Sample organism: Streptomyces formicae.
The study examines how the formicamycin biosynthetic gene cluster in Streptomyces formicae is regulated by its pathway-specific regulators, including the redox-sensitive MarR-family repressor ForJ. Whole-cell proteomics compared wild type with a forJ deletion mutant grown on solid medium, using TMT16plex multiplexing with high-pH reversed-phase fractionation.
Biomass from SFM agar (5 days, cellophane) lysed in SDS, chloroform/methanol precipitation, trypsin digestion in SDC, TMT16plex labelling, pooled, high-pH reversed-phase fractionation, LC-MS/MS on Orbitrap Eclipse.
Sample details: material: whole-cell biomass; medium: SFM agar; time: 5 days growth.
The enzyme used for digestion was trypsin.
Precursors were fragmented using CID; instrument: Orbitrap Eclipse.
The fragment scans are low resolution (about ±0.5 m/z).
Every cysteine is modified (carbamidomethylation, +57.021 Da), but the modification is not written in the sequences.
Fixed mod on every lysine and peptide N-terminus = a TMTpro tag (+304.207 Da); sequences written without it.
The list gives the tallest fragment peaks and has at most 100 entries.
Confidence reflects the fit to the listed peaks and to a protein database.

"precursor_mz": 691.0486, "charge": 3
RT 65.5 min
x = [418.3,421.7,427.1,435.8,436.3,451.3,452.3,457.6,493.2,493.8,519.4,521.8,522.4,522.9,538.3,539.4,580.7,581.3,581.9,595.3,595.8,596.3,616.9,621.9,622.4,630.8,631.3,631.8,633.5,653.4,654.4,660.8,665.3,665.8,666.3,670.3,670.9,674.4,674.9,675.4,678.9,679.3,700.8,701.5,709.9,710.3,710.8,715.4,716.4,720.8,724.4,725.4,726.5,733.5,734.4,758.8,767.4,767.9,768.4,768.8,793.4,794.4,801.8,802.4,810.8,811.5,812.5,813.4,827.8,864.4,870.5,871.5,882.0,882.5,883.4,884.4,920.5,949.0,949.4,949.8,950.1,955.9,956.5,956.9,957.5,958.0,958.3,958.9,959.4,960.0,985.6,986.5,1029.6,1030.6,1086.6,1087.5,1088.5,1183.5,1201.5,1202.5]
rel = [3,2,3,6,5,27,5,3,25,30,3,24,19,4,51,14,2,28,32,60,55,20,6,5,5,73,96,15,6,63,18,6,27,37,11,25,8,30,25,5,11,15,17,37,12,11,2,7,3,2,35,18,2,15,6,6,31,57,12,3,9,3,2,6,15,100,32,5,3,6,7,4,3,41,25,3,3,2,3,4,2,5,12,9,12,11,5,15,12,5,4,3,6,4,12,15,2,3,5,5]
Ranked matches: {"LTITHDGFASADSK": "99%"}
Modified residues: only the fixed ones; Calculated mass: 2070.1243 Da; Precursor mass error: -0.1 ppm; Backbone bonds with an ion: 12 of 13; From protein: Transcriptional regulator, ArsR family (KY5_7522c, A0A291QL40); Position in protein: 225-238; Observed mass: 2070.124 Da; Residues whose order the peaks leave open: I3-T4
What each peak is: {"b1": 418.3, "y1": 451.3, "y1 iso1": 452.3, "b6^2+": 493.2, "b2": 519.4, "b7^2+": 521.8, "y2": 538.3, "y2 iso1": 539.4, "b8^2+": 595.3, "b9^2+": 631.3, "y3": 653.4, "y3 iso1": 654.4, "y10^2+": 670.3, "b10^2+": 674.4, "b11^2+": 709.9, "b4-H2O": 715.4, "b4-H2O iso1": 716.4, "y4": 724.4, "y4 iso1": 725.4, "b4": 733.5, "b4 iso1": 734.4, "b12^2+": 767.9, "y5-H2O": 793.4, "b13^2+": 810.8, "y5": 811.5, "y5 iso1": 812.5, "b5": 870.5, "b5 iso1": 871.5, "y6": 882.5, "y6 iso1": 883.4, "b6": 985.6, "b6 iso1": 986.5, "y7": 1029.6, "y7 iso1": 1030.6, "y8": 1086.6, "y9": 1201.5, "y9 iso1": 1202.5}